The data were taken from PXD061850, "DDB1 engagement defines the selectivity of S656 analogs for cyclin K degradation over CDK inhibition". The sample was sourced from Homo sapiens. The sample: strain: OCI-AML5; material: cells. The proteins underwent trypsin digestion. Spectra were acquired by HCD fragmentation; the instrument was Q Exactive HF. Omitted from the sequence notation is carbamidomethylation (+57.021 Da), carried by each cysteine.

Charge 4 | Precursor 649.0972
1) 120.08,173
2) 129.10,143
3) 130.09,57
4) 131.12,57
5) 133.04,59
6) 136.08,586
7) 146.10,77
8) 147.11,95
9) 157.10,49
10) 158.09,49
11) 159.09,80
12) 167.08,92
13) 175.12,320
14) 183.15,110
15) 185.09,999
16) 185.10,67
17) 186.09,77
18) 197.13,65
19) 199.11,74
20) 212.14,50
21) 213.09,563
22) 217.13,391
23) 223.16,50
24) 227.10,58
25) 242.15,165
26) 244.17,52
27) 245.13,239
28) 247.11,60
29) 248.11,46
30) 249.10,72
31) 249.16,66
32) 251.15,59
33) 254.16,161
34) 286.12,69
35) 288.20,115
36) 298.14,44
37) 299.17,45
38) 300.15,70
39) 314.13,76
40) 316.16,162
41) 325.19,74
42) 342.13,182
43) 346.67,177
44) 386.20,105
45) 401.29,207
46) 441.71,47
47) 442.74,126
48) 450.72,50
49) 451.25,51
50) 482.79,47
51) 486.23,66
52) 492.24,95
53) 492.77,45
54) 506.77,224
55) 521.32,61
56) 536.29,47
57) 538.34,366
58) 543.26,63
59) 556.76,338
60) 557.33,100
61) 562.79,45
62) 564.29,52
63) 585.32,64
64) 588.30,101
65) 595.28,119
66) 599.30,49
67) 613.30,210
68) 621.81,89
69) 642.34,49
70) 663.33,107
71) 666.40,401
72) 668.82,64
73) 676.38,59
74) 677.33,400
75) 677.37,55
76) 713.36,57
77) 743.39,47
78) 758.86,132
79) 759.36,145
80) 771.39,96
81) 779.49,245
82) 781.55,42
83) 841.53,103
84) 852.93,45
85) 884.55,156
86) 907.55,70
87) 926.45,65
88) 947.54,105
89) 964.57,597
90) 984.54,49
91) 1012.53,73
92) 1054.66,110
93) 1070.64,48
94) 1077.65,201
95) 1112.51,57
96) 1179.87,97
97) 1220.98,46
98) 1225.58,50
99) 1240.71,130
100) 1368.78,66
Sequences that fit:
1) [+26.0157]-DAEPRPPHGELQYLGQIQHILR (prob. 0.90)
Modified residues: an acetaldehyde adduct on the N-terminus; Monoisotopic mass: 2592.3561 Da; Error: +1.4 ppm; Intensity explained: 64%; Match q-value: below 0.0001; From protein: Thymidylate synthase (TYMS, P04818); Protein positions: 21-42
Ion assignments: y1 at 175.12 | y2 at 288.20 | y3 at 401.29 | y4 at 538.34 | y5 at 666.40 | y6 at 779.49 | y7 at 907.55 | y8 at 964.57 | y8²⁺ at 482.79 | y9 at 1077.65 | y10 at 1240.71 | y11 at 1368.78 | b2 at 213.09 | b3 at 342.13 | b5 at 595.28 | b5²⁺ at 298.14 | b6²⁺ at 346.67 | b8 at 926.45 | b9²⁺ at 492.24 | b10 at 1112.51 | b10²⁺ at 556.76 | b11 at 1225.58 | b11²⁺ at 613.30 | b12²⁺ at 677.33 | b13²⁺ at 758.86 | y1-NH3 at 158.09 | y4-NH3 at 521.32 | y5-NH3²⁺ at 325.19 | y8-NH3 at 947.54 | y11-NH3²⁺ at 676.38 | b12-NH3²⁺ at 668.82 | a2 at 185.09 | a3 at 314.13 | internal-GQ at 186.09 | internal-EP-CO at 199.11 | internal-HI-CO at 223.16 | internal-EP at 227.10 | internal-LQ at 242.15 | internal-HI at 251.15 | internal-PR at 254.16 | internal-LGQ at 299.17 | internal-GEL at 300.15 | internal-PRPPH at 585.32 | internal-PRPPHG at 642.34 | Imm-Y at 136.08 | b13²⁺ isotope at 759.36